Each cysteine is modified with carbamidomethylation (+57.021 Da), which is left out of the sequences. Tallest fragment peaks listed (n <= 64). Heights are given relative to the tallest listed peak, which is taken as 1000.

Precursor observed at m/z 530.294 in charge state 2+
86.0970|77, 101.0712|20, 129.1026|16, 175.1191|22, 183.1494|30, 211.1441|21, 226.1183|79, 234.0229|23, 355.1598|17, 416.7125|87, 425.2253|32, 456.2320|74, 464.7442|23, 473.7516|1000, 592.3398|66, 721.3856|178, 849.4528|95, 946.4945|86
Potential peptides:
  IPQETSKTR | 99%
Modifications: none
Elemental formula: C44H78N14O16
Theoretical neutral mass: 1058.5720 Da
Bonds covered: 5 of 8
From protein: DNA-directed RNA polymerase subunit beta' (rpoC, Q9HWC9)
Residues: 1124-1132
Organism: Pseudomonas aeruginosa
Measured neutral mass: 1058.573 Da
Residues the ladder does not order: T5-T8
Labelled peaks:
86.0970|77 Imm-L/I, 101.0712|20 Imm-Q, 129.1026|16 unassigned, 175.1191|22 y1, 183.1494|30 a2, 211.1441|21 b2, 226.1183|79 internal-PQ, 234.0229|23 unassigned, 355.1598|17 internal-PQE, 416.7125|87 y7-17^2, 425.2253|32 y7^2, 456.2320|74 unassigned, 464.7442|23 y8-18^2, 473.7516|1000 y8^2, 592.3398|66 y5, 721.3856|178 y6, 849.4528|95 unassigned, 946.4945|86 y8

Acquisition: Material from Pseudomonas aeruginosa PAO1 was analysed. Sample details: strain: PAO1; material: cell lysate; medium: iron-starvation medium. Enzyme: trypsin. The experiment used Q Exactive as its mass spectrometer.